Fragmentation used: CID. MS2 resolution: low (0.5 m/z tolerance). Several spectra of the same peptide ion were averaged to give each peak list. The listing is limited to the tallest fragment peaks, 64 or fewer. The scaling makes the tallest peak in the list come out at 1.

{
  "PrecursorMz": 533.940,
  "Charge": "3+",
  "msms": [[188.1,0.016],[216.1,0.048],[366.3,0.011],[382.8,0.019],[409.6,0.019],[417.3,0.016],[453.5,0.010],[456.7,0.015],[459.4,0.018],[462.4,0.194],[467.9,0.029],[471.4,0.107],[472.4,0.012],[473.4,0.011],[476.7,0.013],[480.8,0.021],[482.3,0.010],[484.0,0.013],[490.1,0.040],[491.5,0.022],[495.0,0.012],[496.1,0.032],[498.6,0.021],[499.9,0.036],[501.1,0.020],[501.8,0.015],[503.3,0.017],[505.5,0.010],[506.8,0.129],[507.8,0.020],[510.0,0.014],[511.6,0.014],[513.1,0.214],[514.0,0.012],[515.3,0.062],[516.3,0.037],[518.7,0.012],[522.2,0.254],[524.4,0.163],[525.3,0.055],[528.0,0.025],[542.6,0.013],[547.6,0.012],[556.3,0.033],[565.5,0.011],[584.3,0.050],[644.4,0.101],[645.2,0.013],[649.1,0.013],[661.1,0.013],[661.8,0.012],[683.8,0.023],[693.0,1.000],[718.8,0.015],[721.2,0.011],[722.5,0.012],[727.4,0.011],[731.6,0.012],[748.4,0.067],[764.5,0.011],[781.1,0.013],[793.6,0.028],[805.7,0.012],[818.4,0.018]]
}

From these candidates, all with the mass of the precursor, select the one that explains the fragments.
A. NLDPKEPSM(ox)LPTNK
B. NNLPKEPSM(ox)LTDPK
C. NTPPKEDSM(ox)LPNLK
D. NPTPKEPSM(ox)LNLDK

C, namely NTPPKEDSM(ox)LPNLK. b and y ions with a match: 3 for A, 3 for B, 12 for C and 7 for D.

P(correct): 99%
Interpreted peaks:
216.1 b2+
462.4 y12+++
471.4 y4+
472.4 y4+ 13C
496.1 y13+++
499.9 b9-H2O++
528.0 precursor-H2O+++
556.3 b10-H2O++
584.3 y5+
644.4 y11++
693.0 y12++